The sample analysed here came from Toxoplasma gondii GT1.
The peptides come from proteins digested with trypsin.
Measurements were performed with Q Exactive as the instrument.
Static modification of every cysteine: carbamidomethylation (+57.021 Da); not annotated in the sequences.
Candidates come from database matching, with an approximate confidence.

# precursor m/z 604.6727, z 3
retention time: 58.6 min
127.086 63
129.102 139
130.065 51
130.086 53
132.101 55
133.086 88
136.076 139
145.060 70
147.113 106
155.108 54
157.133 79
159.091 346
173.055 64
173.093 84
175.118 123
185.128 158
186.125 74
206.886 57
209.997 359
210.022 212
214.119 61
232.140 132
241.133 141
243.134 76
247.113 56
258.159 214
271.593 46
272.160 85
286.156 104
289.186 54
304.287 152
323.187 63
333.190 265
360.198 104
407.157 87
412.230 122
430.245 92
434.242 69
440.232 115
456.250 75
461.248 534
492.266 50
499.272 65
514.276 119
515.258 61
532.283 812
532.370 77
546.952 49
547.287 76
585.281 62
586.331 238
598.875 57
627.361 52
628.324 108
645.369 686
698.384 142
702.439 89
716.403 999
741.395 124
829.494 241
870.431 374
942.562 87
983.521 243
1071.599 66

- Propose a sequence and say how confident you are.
  WVGGVELELIALATQGR
Assignment confidence: confident
Next best: nothing close

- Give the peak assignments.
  [(175.118, "y1"), (232.140, "y2"), (360.198, "y3"), (461.248, "y4"), (532.283, "y5"), (645.369, "y6"), (323.187, "y6++"), (716.403, "y7"), (829.494, "y8"), (942.562, "y9"), (1071.599, "y10"), (286.156, "b2"), (499.272, "b5"), (741.395, "b7"), (870.431, "b8"), (983.521, "b9"), (514.276, "y5-H2O"), (515.258, "y5-NH3"), (627.361, "y6-H2O"), (698.384, "y7-H2O"), (258.159, "a2"), (157.133, "internal IA-CO"), (173.093, "internal AT"), (185.128, "internal IA"), (214.119, "internal VGG"), (243.134, "internal EL"), (159.091, "imm. W")]

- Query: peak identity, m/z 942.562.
  The identity of the m/z 942.562 peak is y9: the last 9 residues (LIALATQGR), charge 1+.